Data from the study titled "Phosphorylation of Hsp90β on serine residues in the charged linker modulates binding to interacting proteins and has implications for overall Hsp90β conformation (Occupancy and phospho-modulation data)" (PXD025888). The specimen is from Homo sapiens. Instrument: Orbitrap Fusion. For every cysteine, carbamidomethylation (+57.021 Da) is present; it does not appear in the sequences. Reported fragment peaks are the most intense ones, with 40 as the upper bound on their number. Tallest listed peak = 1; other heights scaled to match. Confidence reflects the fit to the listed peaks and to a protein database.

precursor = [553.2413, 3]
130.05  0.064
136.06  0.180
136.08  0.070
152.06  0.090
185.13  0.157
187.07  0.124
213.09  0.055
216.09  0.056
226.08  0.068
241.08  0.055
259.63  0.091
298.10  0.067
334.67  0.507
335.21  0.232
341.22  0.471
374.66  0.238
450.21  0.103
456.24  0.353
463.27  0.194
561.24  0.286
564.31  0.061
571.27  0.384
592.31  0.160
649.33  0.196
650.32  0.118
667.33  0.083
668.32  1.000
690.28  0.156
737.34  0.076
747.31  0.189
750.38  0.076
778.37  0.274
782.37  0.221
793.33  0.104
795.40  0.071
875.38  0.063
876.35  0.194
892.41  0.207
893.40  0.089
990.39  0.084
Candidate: R(+10)S(ph)VQEGENPDDGVR(+10) (near certain)
Modifications: a heavy SILAC label on R1, phosphorylation on S2 and a heavy SILAC label on R14
Chemical formula: C49[13C]12H101N14[15N]8O29P
Theoretical neutral mass: 1656.7008 Da
Error: +0.8 ppm
Explained intensity: 78%
Cleavages seen: 9 of 13
Protein: RNA-binding protein 34 (RBM34, P42696)
Location: 13-26
Protein's organism: Homo sapiens
Annotated peaks:
y1 185.13
y3 341.22
y4 456.24
y5 571.27
y6 668.32
y6++ 334.67
y7 782.37
b4 561.24
b5 690.28
b6 747.31
b7 876.35
b8 990.39
y6-H2O 650.32
y8-H2O 893.40
b3-H3PO4 335.21
b4-H3PO4 463.27
b5-H3PO4 592.31
b6-H3PO4 649.33
b7-H3PO4 778.37
b8-H3PO4 892.41
int(EG) 187.07
int(PD) 213.09